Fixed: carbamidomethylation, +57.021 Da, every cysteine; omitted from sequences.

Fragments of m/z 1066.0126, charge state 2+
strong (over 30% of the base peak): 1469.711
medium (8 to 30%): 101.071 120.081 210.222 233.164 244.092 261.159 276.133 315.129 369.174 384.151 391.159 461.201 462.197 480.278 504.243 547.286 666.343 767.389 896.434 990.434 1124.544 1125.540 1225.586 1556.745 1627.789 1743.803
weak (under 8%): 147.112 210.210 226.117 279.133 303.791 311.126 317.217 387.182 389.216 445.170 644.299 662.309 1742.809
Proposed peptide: IFQDASPFTDLETADYAVK [0.99]
Mass error: -2.4 ppm; Protein: Dolichyl-diphosphooligosaccharide--protein glycosyltransferase subunit 2 (LOC116290094, A0A6P8HJS3); Position in protein: 38-56; Observed mass: 2130.011 Da; Order taken from the database: I1-F2, P7-F8, D10-L11, A14-D15, A17-V18
Fragment ions: y1 +K 147.11 | y3 +AV 317.22 | y4 +Y 480.28 | y6 +AD 666.34 | y7 +T 767.39 | y8 +E 896.43 | y10 +DL 1124.54 | y11 +T 1225.59 | y13 +PF 1469.71 | y14 +S 1556.75 | y15 +A 1627.79 | y16 +D 1742.81 | b2 +IF 261.16 | b3 +Q 389.22 | b4 +D 504.24 | b6 +AS 662.31 | b6-H2O 644.30 | a2 233.16 | int. QD 244.09 | int. FQ 276.13 | int. QDA 315.13 | int. FQD 391.16 | int. PFTD 461.20 | int. FQDA 462.20 | Q immonium 101.07 | F immonium 120.08 | y10 13C 1125.54

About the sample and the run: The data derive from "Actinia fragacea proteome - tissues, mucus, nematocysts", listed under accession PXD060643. Sample origin: Actinia fragacea. Sample details: material: nematocysts; extract: SDT buffer protein extract, trypsin digest. Digestion of the proteins employed trypsin. The instrument was Q Exactive HF.